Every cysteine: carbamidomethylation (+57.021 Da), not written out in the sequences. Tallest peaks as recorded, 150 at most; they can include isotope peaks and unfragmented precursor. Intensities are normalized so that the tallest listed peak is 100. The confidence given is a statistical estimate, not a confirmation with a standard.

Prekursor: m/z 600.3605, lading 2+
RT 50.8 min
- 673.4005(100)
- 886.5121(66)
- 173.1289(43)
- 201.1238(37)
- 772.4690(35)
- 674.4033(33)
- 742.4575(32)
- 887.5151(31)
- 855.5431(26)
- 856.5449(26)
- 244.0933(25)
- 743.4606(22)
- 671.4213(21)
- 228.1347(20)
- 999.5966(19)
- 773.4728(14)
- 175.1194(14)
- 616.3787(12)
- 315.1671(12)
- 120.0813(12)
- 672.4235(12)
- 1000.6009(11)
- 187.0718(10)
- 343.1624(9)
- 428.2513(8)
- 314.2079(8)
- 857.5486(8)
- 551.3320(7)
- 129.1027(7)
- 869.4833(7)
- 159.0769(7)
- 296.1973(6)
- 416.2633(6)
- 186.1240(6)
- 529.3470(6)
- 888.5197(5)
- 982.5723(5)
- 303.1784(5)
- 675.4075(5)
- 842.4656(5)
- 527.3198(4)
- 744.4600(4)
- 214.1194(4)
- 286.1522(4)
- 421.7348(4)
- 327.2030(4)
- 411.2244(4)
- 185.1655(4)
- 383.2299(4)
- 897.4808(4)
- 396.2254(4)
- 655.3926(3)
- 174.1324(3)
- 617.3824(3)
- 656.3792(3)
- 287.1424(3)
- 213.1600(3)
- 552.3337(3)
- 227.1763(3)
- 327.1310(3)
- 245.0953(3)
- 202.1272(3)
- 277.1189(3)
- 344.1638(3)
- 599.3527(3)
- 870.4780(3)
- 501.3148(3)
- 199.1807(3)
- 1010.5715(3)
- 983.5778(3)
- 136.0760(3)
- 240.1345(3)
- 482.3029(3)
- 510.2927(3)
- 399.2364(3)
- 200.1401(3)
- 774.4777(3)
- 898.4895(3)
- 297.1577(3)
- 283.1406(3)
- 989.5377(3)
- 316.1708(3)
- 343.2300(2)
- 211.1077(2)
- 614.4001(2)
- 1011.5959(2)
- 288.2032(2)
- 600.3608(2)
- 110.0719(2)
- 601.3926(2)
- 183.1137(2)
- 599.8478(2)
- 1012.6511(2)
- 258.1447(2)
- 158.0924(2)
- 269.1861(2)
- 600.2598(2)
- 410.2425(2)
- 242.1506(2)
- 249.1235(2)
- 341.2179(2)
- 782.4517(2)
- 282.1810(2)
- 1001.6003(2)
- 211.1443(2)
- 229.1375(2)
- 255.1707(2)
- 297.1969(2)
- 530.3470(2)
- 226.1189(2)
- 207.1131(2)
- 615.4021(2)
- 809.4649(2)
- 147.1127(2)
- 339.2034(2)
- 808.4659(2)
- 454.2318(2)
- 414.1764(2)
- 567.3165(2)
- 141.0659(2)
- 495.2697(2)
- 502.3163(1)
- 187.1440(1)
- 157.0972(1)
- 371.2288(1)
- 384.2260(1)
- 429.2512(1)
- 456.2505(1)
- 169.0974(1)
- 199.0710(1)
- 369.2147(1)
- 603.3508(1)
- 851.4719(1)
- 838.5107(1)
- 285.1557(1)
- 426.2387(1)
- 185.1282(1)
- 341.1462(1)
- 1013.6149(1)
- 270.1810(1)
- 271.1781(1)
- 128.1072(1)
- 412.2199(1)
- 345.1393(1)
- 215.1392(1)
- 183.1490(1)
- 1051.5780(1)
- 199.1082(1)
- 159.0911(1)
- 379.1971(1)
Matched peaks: 129.1027 int(VG-CO); 157.0972 int(VG); 158.0924 y_1-NH3; 173.1289 a_2; 174.1324 a_2 isotope; 175.1194 y_1; 183.1137 b_2-H2O; 186.1240 int(NV-CO); 199.1807 int(LI-CO); 200.1401 int(IN-CO); 201.1238 b_2; 202.1272 b_2 isotope; 214.1194 int(NV); 227.1763 int(LI); 228.1347 int(IN); 229.1375 int(IN) isotope; 240.1345 int(GSL-H2O); 242.1506 int(LQ); 258.1447 int(GSL); 286.1522 y_2-NH3; 296.1973 b_3-H2O; 303.1784 y_2; 314.2079 b_3; 327.2030 int(INV); 341.2179 int(LIN); 371.2288 int(GSLL); 384.2260 int(INVG); 399.2364 y_3-NH3; 410.2425 b_4-H2O; 411.2244 b_4-NH3; 416.2633 y_3; 428.2513 b_4; 429.2512 b_4 isotope; 510.2927 b_5-NH3; 527.3198 b_5; 529.3470 y_4; 530.3470 y_4 isotope; 567.3165 b_6-NH3; 600.3608 p²⁺; 616.3787 y_5; 617.3824 y_5 isotope; 655.3926 y_6-H2O; 656.3792 y_6-NH3; 673.4005 y_6; 674.4033 y_6 isotope; 675.4075 y_6 2nd isotope; 772.4690 y_7; 773.4728 y_7 isotope; 774.4777 y_7 2nd isotope; 869.4833 y_8-NH3; 886.5121 y_8; 887.5151 y_8 isotope; 888.5197 y_8 2nd isotope; 982.5723 y_9-NH3; 983.5778 y_9-NH3 isotope; 999.5966 y_9; 1000.6009 y_9 isotope; 1001.6003 y_9 2nd isotope
Likeliest peptide: SLINVGSLLQR (0.99)
Elemental formula: C52H94N16O16
Theoretical neutral mass: 1198.7034 Da
Source protein: Cell cycle and apoptosis regulator protein 2 (CCAR2, Q8N163)
Organism: Homo sapiens
Order not shown by the fragments: S1-L2

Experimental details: The sample was taken from Homo sapiens. Fragmentation | HCD.